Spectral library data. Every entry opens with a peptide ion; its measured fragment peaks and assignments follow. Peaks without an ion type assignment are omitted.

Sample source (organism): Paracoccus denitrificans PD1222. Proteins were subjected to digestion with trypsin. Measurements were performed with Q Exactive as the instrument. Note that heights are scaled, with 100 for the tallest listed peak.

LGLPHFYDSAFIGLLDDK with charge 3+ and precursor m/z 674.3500
BEGIN PEAKS
143.118|6 "a2";
147.113|11 "y1";
171.112|11 "b2";
219.113|6 "internal AF";
233.164|24 "internal FI-CO";
235.120|11 "internal PH";
261.159|5 "internal FI";
262.140|34 "y2";
284.195|10 "b3";
377.165|28 "y3";
490.249|22 "y4";
603.334|8 "y5";
660.361|100 "y6";
773.444|32 "y7";
920.501|7 "y8";
1101.534|27 "b10";
1248.591|19 "b11"
END PEAKS
Chance of being right: 99%

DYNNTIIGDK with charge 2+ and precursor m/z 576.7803
BEGIN PEAKS
84.082|21 "imm(K-NH3)";
86.097|31 "imm(L/I)";
87.056|9 "imm(N)";
88.040|19 "a1";
101.108|2 "imm(K)";
129.102|19 "y1-H2O";
130.087|10 "y1-NH3";
136.076|21 "imm(Y)";
147.113|34 "y1";
216.097|4 "internal NT";
251.103|100 "a2";
262.142|4 "y2";
279.097|12 "b2";
284.197|3 "internal IIG";
319.162|32 "y3";
432.248|27 "y4";
545.330|6 "y5";
646.379|6 "y6";
760.419|4 "y7";
857.432|13 "y8-NH3";
874.469|20 "y8"
END PEAKS
Chance of being right: 99%

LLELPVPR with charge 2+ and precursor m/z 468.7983
BEGIN PEAKS
70.066|25 "imm(P)";
72.082|32 "imm(V)";
84.045|6 "imm(E-H2O)";
86.097|100 "imm(L/I)";
102.056|6 "imm(E)";
112.087|3 "imm(R-NH3)";
158.093|2 "y1-NH3";
175.119|3 "y1";
183.149|10 "internal LP-CO";
197.129|3 "internal PV";
199.181|40 "a2";
211.144|2 "internal LP";
215.139|2 "internal LE-CO";
227.176|25 "b2";
234.651|6 "y4(2+)";
243.134|4 "internal LE";
255.146|8 "y2-NH3";
272.171|4 "y2";
356.217|11 "b3";
581.376|11 "y5";
710.418|30 "y6";
823.501|2 "y7"
END PEAKS
Chance of being right: 99%

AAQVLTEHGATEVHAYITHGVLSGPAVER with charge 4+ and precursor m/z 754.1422
BEGIN PEAKS
228.135|21 "internal QV";
271.140|94 "b3";
286.164|6 "y5(2+)";
299.171|10 "internal AQV";
342.214|13 "a4";
370.209|32 "b4";
455.296|6 "a5";
483.292|6 "b5";
561.305|16 "y11(2+)";
571.320|32 "y5";
611.831|10 "y12(2+)";
628.343|48 "y6";
677.349|10 "b19(3+)";
696.348|23 "b20(3+)";
696.683|40 "b20(3+) 13C";
715.374|100 "y7";
722.858|10 "b14(2+)";
729.371|11 "b21(3+)";
749.898|15 "y14(2+)";
758.388|6 "b15(2+)";
767.730|34 "y22(3+)";
776.413|9 "y15-H2O(2+)";
785.421|21 "y15(2+)";
828.459|95 "y8";
844.427|19 "y24(3+)";
853.950|16 "y16(2+)";
882.117|27 "y25(3+)";
882.453|57 "y25(3+) 13C";
903.488|5 "y17(2+)";
915.146|15 "y26(3+)";
927.524|21 "y9";
937.976|6 "b18-H2O(2+)";
938.466|10 "b18-NH3(2+)";
984.548|55 "y10";
1018.533|6 "y19(2+)";
1082.557|10 "y21(2+)";
1083.062|23 "y21(2+) 13C";
1121.603|14 "y11";
1208.586|19 "b12";
1222.652|17 "y12";
1307.654|6 "b13"
END PEAKS
Chance of being right: 99%